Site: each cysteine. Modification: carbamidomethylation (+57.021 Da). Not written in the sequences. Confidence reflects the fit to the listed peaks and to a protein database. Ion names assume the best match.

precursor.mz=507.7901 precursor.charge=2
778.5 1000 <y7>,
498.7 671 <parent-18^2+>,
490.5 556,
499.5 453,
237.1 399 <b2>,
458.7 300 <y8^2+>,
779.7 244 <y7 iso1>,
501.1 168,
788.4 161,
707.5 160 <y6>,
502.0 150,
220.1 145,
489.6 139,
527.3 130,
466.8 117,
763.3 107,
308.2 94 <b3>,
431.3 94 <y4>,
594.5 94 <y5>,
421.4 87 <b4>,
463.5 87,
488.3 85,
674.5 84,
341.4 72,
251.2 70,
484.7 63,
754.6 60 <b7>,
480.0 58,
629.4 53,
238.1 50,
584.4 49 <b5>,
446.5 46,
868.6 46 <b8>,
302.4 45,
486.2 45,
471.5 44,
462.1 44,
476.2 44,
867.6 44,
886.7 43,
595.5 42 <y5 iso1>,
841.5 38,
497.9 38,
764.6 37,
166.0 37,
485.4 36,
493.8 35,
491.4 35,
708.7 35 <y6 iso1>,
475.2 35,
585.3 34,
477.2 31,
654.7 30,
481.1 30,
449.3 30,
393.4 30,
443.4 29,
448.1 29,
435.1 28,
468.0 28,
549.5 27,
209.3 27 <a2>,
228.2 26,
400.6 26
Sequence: VHALYGLNK 0.99
Mods: none; Chemical formula: C47H75N13O12; Calculated monoisotopic mass: 1013.5658 Da; Precursor error: -0.2 ppm; Bond coverage: 7 of 8; Order not fixed by the main ion series: G6-L7

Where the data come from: Recorded for this sample: organism: Glycine max. The peptides result from digestion with trypsin. Spectra were acquired on LTQ Orbitrap. Fragment m/z values are accurate only to about 0.5.